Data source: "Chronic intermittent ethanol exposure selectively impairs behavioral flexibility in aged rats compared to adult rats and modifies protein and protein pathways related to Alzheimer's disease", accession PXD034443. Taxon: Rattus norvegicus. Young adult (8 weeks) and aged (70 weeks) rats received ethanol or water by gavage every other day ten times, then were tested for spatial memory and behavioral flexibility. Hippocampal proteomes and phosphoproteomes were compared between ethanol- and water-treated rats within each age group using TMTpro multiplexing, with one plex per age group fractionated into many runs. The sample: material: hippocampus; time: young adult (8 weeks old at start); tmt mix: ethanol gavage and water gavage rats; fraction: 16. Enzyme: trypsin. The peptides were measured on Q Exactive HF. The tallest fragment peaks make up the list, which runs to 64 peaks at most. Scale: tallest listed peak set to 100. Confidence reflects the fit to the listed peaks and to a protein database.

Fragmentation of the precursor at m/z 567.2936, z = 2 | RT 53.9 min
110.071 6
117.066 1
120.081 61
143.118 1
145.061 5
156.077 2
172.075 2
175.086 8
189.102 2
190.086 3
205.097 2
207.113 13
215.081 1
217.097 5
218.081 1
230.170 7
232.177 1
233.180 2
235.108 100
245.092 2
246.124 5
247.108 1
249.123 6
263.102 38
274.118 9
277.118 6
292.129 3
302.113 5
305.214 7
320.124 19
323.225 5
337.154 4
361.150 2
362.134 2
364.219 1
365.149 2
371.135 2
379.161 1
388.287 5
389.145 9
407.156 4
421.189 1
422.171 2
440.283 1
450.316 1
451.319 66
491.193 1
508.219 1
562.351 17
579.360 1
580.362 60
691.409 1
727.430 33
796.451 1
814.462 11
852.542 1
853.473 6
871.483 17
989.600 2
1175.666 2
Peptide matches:
#1 DFGSFEK(+304.21): 98%
Calculated mass: 1132.5725 Da | Share of listed intensity explained: 81% | Protein match: Superoxide dismutase [Mn], mitochondrial (Sod2, P07895) | Protein positions: 124-130 | Organism: Rattus norvegicus | Measured neutral mass: 1132.573 Da | Order taken from the database: D1-F2
Fragment annotation: 117.066 is internal GS-CO, 120.081 is F immonium, 145.061 is internal GS, 205.097 is internal FG, 235.108 is a2, 245.092 is b2-H2O, 249.123 is internal FE-CO, 263.102 is b2, 277.118 is internal FE, 292.129 is a3, 302.113 is b3-H2O, 305.214 is cleaved tag, 320.124 is b3, 379.161 is a4, 389.145 is b4-H2O, 407.156 is b4, 451.319 is y1, 562.351 is y2-H2O, 580.362 is y2, 727.430 is y3, 796.451 is y4-H2O, 814.462 is y4, 853.473 is y5-H2O, 871.483 is y5